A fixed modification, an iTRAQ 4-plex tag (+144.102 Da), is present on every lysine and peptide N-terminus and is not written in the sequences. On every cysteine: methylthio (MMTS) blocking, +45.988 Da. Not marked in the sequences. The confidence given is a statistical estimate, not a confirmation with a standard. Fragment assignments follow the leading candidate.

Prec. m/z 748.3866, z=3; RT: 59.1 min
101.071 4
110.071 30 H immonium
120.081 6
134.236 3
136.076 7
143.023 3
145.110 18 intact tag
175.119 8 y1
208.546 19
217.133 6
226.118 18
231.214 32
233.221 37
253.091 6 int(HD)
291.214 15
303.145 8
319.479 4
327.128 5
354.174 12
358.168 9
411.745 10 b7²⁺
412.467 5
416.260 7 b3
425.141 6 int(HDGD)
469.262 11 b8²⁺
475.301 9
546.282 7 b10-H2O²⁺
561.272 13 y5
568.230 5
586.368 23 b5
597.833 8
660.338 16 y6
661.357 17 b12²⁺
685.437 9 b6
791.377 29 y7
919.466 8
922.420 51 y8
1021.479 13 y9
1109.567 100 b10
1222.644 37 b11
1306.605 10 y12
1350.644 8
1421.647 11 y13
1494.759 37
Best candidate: LSAIGVHDGDLVMMVASNNR (prob. 99%)
Mods: only the fixed ones | Monoisotopic mass: 2242.1320 Da | Precursor mass error: +2.7 ppm | Bond coverage: 12 of 19 | Stretches of unproven order: L1-A3, I4-G5, G9-D10, A16-N19

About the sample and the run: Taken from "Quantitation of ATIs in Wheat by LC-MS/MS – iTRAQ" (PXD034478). Species listed for the study: Triticum aestivum and Triticum turgidum subsp. durum. Sample details: material: wholemeal flour (grain); extract: total extractable protein (50% 1-propanol, Tris-HCl, DTT), tryptic peptides; itraq mix: control cultivar (114, 116) and ATI-silenced line (115, 117). The proteins underwent trypsin digestion. Acquisition was done on Q Exactive HF.